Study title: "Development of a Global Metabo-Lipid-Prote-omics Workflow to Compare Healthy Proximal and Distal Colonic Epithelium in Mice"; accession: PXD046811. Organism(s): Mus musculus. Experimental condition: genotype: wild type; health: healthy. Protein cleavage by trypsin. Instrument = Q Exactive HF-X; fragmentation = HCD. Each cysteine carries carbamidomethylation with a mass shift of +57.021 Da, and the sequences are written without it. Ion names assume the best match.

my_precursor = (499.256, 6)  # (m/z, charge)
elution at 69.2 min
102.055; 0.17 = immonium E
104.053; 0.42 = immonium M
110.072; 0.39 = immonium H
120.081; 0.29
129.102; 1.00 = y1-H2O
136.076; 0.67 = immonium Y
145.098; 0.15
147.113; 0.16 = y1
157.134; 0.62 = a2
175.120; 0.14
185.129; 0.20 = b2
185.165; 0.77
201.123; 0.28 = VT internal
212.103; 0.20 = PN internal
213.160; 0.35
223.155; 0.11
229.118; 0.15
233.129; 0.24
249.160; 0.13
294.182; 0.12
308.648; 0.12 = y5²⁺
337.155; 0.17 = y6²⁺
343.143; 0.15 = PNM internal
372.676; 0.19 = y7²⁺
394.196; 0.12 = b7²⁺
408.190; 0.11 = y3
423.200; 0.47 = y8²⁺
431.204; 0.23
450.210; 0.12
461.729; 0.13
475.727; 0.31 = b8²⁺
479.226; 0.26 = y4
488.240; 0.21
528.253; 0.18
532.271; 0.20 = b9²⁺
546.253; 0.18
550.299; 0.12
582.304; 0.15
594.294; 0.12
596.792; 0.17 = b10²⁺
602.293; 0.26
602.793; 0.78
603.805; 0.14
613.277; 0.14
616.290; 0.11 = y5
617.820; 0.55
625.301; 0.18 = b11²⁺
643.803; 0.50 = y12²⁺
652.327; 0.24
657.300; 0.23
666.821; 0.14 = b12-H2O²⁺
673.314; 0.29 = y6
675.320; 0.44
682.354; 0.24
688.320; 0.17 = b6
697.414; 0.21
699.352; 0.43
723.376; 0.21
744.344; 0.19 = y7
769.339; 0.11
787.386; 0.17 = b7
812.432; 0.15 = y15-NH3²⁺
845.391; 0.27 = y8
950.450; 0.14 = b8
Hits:
- ALNDHHVYLEGTLLKPNMVTAGHACTK (confidence 99%)
Formula: C130H208N38O39S2
Explained intensity: 52%
Bonds covered: 15 of 26
Protein match: Fructose-bisphosphate aldolase B (Aldob, Q91Y97)
Location: 216-242
Observed mass: 2989.492 Da
Residues whose order the peaks leave open: A1-L2, N3-H6, T12-K15, P16-V19, C25-T26